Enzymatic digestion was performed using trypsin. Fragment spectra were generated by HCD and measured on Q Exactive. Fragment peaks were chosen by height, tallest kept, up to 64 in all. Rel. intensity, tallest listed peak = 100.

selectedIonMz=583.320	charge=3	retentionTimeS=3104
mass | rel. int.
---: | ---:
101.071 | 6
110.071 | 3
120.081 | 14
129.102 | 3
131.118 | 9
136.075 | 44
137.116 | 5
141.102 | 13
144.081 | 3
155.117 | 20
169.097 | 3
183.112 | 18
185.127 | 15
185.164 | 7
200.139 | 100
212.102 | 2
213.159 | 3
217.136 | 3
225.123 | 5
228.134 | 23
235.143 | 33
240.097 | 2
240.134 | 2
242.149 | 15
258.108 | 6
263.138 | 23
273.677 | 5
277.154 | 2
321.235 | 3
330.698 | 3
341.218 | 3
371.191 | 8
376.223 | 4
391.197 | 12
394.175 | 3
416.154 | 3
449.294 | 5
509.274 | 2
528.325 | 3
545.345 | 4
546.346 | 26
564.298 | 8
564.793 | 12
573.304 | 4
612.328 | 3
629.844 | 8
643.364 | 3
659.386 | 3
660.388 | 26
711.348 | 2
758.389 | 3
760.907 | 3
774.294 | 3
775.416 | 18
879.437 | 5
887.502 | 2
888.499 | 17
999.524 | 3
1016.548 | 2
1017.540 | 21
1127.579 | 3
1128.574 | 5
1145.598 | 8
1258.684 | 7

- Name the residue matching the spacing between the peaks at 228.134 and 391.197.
  The separation is 163.063, consistent with tyrosine (Y) at residue mass 163.063.

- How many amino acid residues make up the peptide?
  The peptide has 15 residues.

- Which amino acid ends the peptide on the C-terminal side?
  Arginine (R)

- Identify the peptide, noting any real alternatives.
  NIYVLQELDNPGAK[Label:13C(6)15N(2)]R[Label:13C(6)15N(4)]
Conf.: 0.99

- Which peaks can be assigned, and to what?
  Imm-Q at 101.071, Imm-Y at 136.075, y1 at 185.127, int. VL-CO at 185.164, a2 at 200.139, int. NP at 212.102, int. VL at 213.159, b2 at 228.134, int. YV-CO at 235.143, int. QE-H2O at 240.097, int. LQ at 242.149, int. QE at 258.108, int. YV at 263.138, y5(2+) at 273.677, int. IY at 277.154, y2 at 321.235, y6(2+) at 330.698, int. VLQ at 341.218, int. LQE at 371.191, int. IYV at 376.223, b3 at 391.197, y4 at 449.294, y9(2+) at 509.274, y5 at 546.346, y10-H2O(2+) at 564.298, y10-NH3(2+) at 564.793, y10(2+) at 573.304, y11(2+) at 629.844, y6-NH3 at 643.364, y6 at 660.388, y7-NH3 at 758.389, y13(2+) at 760.907, y7 at 775.416, y8 at 888.499, y9-H2O at 999.524, y9 at 1017.540, y10-H2O at 1127.579, y10-NH3 at 1128.574, y10 at 1145.598, y11 at 1258.684

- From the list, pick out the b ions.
  b2 and b3.